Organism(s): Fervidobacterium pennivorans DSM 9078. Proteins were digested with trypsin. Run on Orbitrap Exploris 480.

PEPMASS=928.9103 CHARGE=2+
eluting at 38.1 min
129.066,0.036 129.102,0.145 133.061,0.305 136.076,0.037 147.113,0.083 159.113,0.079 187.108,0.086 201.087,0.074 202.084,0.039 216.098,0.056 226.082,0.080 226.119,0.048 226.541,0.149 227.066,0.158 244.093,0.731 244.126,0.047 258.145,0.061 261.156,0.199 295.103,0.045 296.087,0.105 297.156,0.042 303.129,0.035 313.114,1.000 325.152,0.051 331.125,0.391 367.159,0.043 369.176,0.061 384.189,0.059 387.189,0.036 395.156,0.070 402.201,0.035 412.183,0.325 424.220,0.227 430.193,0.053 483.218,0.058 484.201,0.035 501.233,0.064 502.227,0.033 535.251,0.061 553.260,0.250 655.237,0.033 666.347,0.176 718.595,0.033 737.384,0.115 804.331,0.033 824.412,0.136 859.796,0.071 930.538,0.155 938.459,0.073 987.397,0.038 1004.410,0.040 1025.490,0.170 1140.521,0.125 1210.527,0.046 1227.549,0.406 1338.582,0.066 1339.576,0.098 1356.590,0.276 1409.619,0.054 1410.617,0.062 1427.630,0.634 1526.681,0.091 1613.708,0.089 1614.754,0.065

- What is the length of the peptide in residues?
  Residues: 17.

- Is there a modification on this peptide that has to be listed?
  No reportable modification.

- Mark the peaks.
  y1 (147.113), y2 (261.156), y3 (424.220), y4 (553.260), y5 (666.347), y6 (737.384), y7 (824.412), y8 (938.459), y9 (1025.490), y10 (1140.521), y11 (1227.549), y12 (1356.590), y13 (1427.630), b2 (244.093), b3 (331.125), b4 (430.193), b5 (501.233), y1-H2O (129.102), y2-NH3 (244.126), y4-H2O (535.251), y11-NH3 (1210.527), y12-H2O (1338.582), y12-NH3 (1339.576), y13-H2O (1409.619), b2-H2O (226.082), b2-NH3 (227.066), b3-H2O (313.114), b4-H2O (412.183), b5-H2O (483.218), b5-NH3 (484.201), a2 (216.098), a3 (303.129), a4 (402.201), internal SV-CO (159.113), internal SV (187.108), internal AE (201.087), internal SN (202.084), internal SVA (258.145), internal SVAE (387.189), Imm-Y (136.076), y13-H2O 13C (1410.617)

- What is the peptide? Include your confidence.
  DQSVAESDSNSALEYNK
Est. probability: 0.99
Lower-ranked matches: none

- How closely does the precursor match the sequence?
  Referenced to the computed m/z of 928.9109, the error is -0.6 ppm.

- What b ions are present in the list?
  b2, b3, b4 and b5.

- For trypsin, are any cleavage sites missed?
  None present.